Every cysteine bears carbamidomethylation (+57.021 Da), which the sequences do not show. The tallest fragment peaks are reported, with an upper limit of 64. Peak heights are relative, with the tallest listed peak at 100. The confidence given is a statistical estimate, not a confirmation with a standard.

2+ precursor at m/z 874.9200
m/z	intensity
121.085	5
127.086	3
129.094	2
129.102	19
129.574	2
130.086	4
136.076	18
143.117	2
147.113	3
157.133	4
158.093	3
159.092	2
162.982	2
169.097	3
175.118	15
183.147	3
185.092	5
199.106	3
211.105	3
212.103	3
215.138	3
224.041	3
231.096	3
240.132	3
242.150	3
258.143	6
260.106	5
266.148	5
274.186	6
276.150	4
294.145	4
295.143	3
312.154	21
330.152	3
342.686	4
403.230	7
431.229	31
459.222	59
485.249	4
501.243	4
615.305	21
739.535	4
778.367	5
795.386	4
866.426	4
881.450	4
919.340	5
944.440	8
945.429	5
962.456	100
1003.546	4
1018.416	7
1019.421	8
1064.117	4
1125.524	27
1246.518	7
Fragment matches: {"y1": 175.118, "y2": 274.186, "y3": 403.230, "y5": 615.305, "y6": 778.367, "y8": 962.456, "y9": 1125.524, "y1-NH3": 158.093, "y8-H2O": 944.440, "y8-NH3": 945.429, "b3-NH3": 312.154, "b4-NH3": 459.222, "int. PS": 185.092, "int. FF": 295.143, "imm(Y)": 136.076}
Proposed sequence: QSLFFYPSYPDEVR with an M+1 precursor, good, 90%
Elemental formula: C83H114N18O24 | Monoisotopic mass: 1746.8253 Da | Matched intensity: 60% | From protein: Arylsulfatase A (ARSA, P15289) | Observed mass: 1747.825 Da (M+1 peak)

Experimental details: The sample was taken from Homo sapiens. The protein sample was treated with trypsin for digestion. Fragmented by HCD.